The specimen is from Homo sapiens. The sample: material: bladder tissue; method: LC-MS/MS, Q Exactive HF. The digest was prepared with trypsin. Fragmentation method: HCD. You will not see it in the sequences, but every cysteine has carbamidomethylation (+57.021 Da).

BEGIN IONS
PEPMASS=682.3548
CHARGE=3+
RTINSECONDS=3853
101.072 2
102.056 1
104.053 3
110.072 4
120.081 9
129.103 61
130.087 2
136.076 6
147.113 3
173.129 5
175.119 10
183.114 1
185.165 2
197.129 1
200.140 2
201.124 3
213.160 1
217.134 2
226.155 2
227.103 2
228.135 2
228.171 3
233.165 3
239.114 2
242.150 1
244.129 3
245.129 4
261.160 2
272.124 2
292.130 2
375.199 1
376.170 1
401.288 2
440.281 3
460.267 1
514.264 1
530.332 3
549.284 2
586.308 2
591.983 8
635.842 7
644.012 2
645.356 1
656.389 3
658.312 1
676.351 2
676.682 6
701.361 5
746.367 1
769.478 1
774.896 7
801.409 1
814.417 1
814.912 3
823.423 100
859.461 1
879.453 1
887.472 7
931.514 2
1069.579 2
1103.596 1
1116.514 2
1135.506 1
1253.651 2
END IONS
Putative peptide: N[+0.9840]GVKPFMPTAAERDEILR, very high, 99%
Formula: C89H145N25O28S | Matched intensity: 59% | From protein: Coiled-coil-helix-coiled-coil-helix domain-containing protein 7 (CHCHD7, Q9BUK0) | Residues: 61-78 | Neutral mass: 2044.043 Da
Fragment matches: imm. E at 102.056; imm. M at 104.053; imm. F at 120.081; y1 at 175.119; PF-CO internal at 217.134; KP internal at 226.155; VK internal at 228.171; a3 at 244.129; PF internal at 245.129; b3 at 272.124; PFM internal at 376.170; y3 at 401.288; RDEI internal at 514.264; y4 at 530.332; y15³⁺ at 591.983; y11²⁺ at 635.842; y17³⁺ at 644.012; y5 at 645.356; precursor-H2O³⁺ at 676.351; precursor-NH3³⁺ at 676.682; y12²⁺ at 701.361; y13²⁺ at 774.896; y14-H2O²⁺ at 814.417; y14-NH3²⁺ at 814.912; y14²⁺ at 823.423; y15²⁺ at 887.472; y11-NH3 at 1253.651